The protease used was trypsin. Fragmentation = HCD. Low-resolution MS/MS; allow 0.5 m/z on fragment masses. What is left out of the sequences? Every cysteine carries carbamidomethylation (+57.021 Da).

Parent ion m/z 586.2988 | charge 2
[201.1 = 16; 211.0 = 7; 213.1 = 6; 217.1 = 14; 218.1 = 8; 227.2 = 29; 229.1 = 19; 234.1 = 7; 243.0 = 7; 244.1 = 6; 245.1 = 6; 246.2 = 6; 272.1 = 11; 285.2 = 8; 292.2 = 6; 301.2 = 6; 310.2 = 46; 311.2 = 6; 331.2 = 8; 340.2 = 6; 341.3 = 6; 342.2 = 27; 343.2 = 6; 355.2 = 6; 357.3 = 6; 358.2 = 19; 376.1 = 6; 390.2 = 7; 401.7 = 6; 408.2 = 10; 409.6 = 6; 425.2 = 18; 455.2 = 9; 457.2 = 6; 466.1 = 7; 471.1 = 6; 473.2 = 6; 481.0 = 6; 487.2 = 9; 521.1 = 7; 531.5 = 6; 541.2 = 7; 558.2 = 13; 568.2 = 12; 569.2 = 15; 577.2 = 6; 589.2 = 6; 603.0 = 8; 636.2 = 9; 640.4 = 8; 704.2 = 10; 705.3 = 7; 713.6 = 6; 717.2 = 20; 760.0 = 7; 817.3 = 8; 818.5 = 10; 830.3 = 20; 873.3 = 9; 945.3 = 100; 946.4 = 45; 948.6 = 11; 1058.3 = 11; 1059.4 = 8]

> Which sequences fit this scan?
1) LIDLEYDYK, 0.99

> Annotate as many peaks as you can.
227.2 b2, 292.2 y2-H2O, 310.2 y2, 342.2 b3, 408.2 y3-NH3, 425.2 y3, 455.2 b4, 473.2 y7 2+, 577.2 precursor-H2O 2+, 717.2 y5, 830.3 y6, 945.3 y7, 946.4 y7 isotope, 1058.3 y8, 1059.4 y8 isotope

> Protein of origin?
Putative uncharacterized protein YvcB (yvcB, O06966), residues 16 to 24.

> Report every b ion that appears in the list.
b2, b3 and b4.